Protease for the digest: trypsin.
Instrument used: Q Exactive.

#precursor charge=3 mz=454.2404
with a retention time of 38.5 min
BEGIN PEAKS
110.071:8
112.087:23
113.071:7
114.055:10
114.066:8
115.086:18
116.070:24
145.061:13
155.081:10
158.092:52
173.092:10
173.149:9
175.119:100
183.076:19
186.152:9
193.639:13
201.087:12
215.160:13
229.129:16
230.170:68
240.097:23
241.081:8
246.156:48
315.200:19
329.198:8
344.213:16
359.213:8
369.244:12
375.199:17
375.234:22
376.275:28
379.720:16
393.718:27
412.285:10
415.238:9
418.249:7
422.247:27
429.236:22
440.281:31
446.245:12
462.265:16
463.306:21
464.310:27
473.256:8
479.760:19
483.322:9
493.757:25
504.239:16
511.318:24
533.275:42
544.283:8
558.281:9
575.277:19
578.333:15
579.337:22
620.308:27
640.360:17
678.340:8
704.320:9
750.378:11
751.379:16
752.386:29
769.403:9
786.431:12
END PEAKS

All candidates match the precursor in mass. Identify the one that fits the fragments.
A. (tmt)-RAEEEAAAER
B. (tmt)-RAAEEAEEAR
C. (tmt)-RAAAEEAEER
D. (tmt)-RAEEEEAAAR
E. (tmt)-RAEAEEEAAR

Option B: (tmt)-RAAEEAEEAR.

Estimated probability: 0.99
Matched peaks: y(1) at 175.119 | y(2) at 246.156 | y(3) at 375.199 | y(4) at 504.239 | y(5) at 575.277 | y(6) at 704.320 | b(1)^2+ at 193.639 | b(4)^2+ at 329.198 | b(5) at 786.431 | b(5)^2+ at 393.718 | b(6)^2+ at 429.236 | b(7)^2+ at 493.757 | b(8)^2+ at 558.281 | y(1)-NH3 at 158.092 | y(2)-NH3 at 229.129 | b(2)-NH3 at 440.281 | b(3)-NH3 at 511.318 | b(4)-NH3 at 640.360 | b(5)-NH3 at 769.403 | R-NH3 immonium at 112.087 | cleaved tag at 230.170